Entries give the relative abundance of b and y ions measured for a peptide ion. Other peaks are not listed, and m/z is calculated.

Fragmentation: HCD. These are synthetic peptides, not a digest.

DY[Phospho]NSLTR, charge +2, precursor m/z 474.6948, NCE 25
175.119(0.220) y1
276.167(0.520) y2
359.064(0.540) b2
389.251(0.270) y3
417.181(0.030) y6(2+)
473.107(0.190) b3
476.283(0.560) y4
560.139(0.130) b4
590.326(1.000) y5
673.223(0.020) b5
774.271(0.020) b6
833.355(0.060) y6

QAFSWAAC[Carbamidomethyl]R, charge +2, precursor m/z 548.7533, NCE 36
175.119(0.230) y1
200.103(0.200) b2
332.155(0.020) y5(2+)
335.150(0.110) y2
347.171(0.110) b3
406.187(0.390) y3
477.224(1.000) y4
663.303(0.630) y5
750.335(0.830) y6
897.404(0.940) y7
968.441(0.180) y8

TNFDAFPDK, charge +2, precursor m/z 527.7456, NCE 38
147.113(0.160) y1
216.098(0.240) b2
262.140(0.200) y2
359.193(1.000) y3
506.261(0.130) y4
577.298(0.100) y5
692.325(0.100) y6
839.393(0.070) y7

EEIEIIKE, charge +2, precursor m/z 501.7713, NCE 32
148.060(0.150) y1
259.092(0.330) b2
276.155(1.000) y2
372.177(0.080) b3
372.729(0.040) y6(2+)
389.239(0.400) y3
501.219(0.070) b4
502.324(0.590) y4
631.366(0.530) y5
744.450(0.190) y6
873.493(0.030) y7

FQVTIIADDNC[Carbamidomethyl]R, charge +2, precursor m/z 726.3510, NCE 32
175.119(0.160) y1
276.134(1.000) b2
335.150(0.020) y2
375.203(0.150) b3
449.193(0.220) y3
476.250(0.070) b4
564.219(0.180) y4
589.334(0.020) b5
679.246(0.140) y5
750.284(0.410) y6
863.368(0.590) y7
976.452(0.210) y8
1077.499(0.460) y9
1176.568(0.350) y10

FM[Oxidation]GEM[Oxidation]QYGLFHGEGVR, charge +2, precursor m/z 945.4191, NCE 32
175.119(0.180) y1
274.187(0.020) y2
295.111(0.160) b2
331.209(0.270) y3
352.133(0.060) b3
460.251(0.070) y4
481.175(0.100) b4
517.273(0.560) y5
567.788(0.020) y10(2+)
631.817(0.020) y11(2+)
654.332(0.620) y6
705.335(0.040) y12(2+)
756.269(0.020) b6
798.367(0.130) y14(2+)
801.400(0.550) y7
871.885(0.020) y15(2+)
914.484(0.170) y8
971.506(1.000) y9
1134.569(0.640) y10
1262.628(0.320) y11
1409.663(0.070) y12
1538.706(0.020) y13
1595.727(0.070) y14

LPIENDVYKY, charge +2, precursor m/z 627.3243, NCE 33
182.081(0.130) y1
211.144(0.550) b2
310.176(0.570) y2
324.228(0.070) b3
453.271(0.080) b4
473.239(0.260) y3
522.256(0.010) y8(2+)
567.314(0.030) b5
570.782(1.000) y9(2+)
572.308(0.100) y4
682.341(0.270) b6
687.335(0.060) y5
781.409(0.190) b7
801.378(0.190) y6
930.420(0.620) y7
944.472(0.080) b8
1043.504(0.520) y8
1072.567(0.010) b9
1140.557(0.340) y9

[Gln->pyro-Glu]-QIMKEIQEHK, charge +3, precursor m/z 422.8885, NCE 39
142.589(0.060) y2(2+)
147.113(0.550) y1
207.111(0.030) y3(2+)
225.123(0.130) b2
284.172(1.000) y2
356.164(0.070) b3
413.214(0.190) y3
456.251(0.100) y7(2+)
484.259(0.070) b4
521.771(0.030) y8(2+)
541.273(0.170) y4
613.301(0.600) b5
654.357(0.180) y5
726.385(0.040) b6
783.400(0.260) y6
911.495(0.060) y7

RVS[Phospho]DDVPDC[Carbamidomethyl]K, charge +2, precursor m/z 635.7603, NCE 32
147.113(0.320) y1
256.177(0.040) b2
307.143(1.000) y2
422.170(0.050) y3
519.223(0.650) y4
538.202(0.080) b4
618.292(0.230) y5
653.229(0.230) b5
733.319(0.060) y6
752.297(0.330) b6
964.377(0.230) b8
1124.408(0.060) b9

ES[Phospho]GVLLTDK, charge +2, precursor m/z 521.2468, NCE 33
147.113(0.220) y1
262.140(0.310) y2
295.181(0.020) y5(2+)
297.048(0.030) b2
363.187(0.870) y3
453.138(0.030) b4
476.271(0.840) y4
589.356(1.000) y5
688.424(0.060) y6
745.445(0.100) y7

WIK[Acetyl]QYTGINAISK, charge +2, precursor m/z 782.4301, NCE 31
147.113(0.100) y1
234.145(0.460) y2
300.171(0.300) b2
323.200(0.020) y6(2+)
347.229(0.150) y3
418.266(0.160) y4
470.276(0.550) b3
516.779(0.010) b8(2+)
532.309(0.340) y5
598.335(0.070) b4
609.319(0.040) b10(2+)
632.848(0.280) y11(2+)
645.393(0.070) y6
689.390(0.020) y12(2+)
702.414(0.430) y7
761.398(0.060) b5
803.462(0.600) y8
862.446(0.030) b6
919.467(0.060) b7
966.525(1.000) y9
1032.551(0.030) b8
1094.584(0.580) y10
1217.631(0.040) b10
1264.690(0.810) y11
1377.774(0.100) y12